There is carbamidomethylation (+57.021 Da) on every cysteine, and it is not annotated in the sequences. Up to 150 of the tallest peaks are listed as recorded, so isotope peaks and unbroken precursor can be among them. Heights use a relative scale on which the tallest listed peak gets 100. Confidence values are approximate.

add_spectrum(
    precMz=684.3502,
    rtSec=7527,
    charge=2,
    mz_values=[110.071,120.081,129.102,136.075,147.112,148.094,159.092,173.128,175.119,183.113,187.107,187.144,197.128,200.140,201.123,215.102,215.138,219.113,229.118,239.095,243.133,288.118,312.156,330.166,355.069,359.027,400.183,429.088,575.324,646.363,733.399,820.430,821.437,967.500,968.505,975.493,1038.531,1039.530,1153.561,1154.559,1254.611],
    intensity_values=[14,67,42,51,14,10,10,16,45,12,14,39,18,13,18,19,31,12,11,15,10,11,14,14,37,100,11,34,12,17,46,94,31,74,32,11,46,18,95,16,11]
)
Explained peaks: imm(F) = 120.081 | imm(W) = 159.092 | y1 = 175.119 | a2 = 187.144 | b2-H2O = 197.128 | b2 = 215.138 | internal-AF = 219.113 | internal-TN(+0.98)A = 288.118 | b3-H2O = 312.156 | b3 = 330.166 | y4 = 575.324 | y5 = 646.363 | y6 = 733.399 | y7 = 820.430 | y7 isotope = 821.437 | y8 = 967.500 | y8 isotope = 968.505 | y9 = 1038.531 | y9 isotope = 1039.530 | y10 = 1153.561 | y10 isotope = 1154.559 | y11 = 1254.611
Best candidate: ITN(+0.98)AFSSATLWR
Probability correct: 99%
Elemental formula: C62H94N16O19
Mass error: -1.7 ppm
Backbone bonds with an ion: 9 of 11
Order taken from the database: T9-W11

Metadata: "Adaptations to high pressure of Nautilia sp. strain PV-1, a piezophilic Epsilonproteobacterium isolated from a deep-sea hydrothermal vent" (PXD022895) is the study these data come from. Taxon: Nautilia sp. PV-1. Conditions of this sample: strain: PV-1; material: cells; genome: NZ_CP026530. Protease for the digest: trypsin. These spectra were measured on Q Exactive HF.